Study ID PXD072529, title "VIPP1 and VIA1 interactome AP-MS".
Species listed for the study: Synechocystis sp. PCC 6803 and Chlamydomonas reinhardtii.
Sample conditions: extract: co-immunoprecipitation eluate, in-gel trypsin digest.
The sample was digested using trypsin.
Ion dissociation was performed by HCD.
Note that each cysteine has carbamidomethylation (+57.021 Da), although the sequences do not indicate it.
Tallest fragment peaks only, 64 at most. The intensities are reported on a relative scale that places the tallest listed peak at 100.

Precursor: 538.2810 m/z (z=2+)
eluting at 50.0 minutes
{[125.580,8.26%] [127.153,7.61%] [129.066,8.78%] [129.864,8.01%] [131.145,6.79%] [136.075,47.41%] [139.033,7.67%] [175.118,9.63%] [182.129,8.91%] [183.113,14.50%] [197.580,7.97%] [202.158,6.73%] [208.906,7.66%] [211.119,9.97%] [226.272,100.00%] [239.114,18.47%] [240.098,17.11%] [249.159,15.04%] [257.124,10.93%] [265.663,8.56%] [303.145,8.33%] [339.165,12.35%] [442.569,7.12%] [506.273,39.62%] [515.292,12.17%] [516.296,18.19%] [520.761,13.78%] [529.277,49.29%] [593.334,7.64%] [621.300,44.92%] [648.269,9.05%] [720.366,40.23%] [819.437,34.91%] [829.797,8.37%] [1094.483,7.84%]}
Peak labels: 175.118 y(1), 239.114 b(2)-18, 240.098 b(2)-17, 257.124 b(2), 339.165 b(3)-17, 506.273 y(4), 529.277 prec-18^2+, 621.300 y(5), 720.366 y(6), 819.437 y(7)
Possible sequences:
#1 QQVVDMVTR	99%
Calculated monoisotopic mass: 1074.5492 Da
Matched intensity: 43%
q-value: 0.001
Protein: Chlorophyll a-b binding protein, chloroplastic (CHLRE_10g454734v5, A0A2K3DBG0)
Precursor neutral mass: 1074.547 Da